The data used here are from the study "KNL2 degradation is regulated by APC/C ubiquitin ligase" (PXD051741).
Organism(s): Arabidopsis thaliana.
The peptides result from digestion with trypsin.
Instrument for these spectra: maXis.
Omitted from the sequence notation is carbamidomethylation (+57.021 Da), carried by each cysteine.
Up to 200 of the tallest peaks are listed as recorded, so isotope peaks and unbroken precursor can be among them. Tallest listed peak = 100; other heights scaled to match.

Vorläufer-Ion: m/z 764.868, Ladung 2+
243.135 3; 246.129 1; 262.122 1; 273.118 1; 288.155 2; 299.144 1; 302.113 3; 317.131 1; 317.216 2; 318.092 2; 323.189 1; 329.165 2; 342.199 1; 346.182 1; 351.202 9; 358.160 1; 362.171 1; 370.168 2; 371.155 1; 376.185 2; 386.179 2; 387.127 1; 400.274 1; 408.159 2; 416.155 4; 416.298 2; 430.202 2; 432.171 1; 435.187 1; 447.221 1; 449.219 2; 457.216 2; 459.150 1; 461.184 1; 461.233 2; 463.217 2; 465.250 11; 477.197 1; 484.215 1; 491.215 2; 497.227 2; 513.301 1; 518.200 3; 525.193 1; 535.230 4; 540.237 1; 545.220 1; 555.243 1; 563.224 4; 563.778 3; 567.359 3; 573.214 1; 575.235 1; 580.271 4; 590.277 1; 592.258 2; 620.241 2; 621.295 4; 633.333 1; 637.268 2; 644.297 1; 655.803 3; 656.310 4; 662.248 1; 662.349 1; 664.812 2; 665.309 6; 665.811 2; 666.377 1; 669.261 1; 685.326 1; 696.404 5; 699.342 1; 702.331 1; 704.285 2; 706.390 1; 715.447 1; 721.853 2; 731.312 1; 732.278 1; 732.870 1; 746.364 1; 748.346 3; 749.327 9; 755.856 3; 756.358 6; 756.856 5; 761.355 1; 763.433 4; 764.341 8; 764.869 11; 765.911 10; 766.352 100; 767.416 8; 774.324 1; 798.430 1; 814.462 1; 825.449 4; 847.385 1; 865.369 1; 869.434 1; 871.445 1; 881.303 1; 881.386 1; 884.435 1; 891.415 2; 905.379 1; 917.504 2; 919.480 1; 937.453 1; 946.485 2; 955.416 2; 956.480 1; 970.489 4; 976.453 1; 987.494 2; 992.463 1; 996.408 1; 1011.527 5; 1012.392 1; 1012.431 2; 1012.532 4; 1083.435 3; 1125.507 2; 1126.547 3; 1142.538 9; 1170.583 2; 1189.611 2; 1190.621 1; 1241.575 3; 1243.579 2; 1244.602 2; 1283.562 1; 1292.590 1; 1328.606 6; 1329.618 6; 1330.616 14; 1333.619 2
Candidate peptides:
1) SLSN[+0.9840]DWEEHLAVK - 99%
Modified residues: deamidation on N4
Calculated monoisotopic mass: 1527.7205 Da
Cleavages seen: 9 of 12
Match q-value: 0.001
Neutral mass: 1527.721 Da
Residues whose order the peaks leave open: S1-L2, H9-L10, V12-K13
Ions assigned: y3 = 317.216; y5 = 567.359; y6 = 696.404; y7 = 825.449; y8 = 1011.527; y9 = 1126.547; y9^2 = 563.778; y10 = 1241.575; y10^2 = 621.295; y11 = 1328.606; y11^2 = 664.812; b3 = 288.155; b5 = 518.200; b6 = 704.285; b11 = 1283.562; y11-H2O^2 = 655.803; p-H2O^2 = 755.856; p-NH3^2 = 756.358; p^2 = 764.869; SN[+0.9840]D internal = 318.092; y11-H2O^2 13C = 656.310; p-NH3^2 13C = 756.856; y8 13C = 1012.532; y11 13C = 1329.618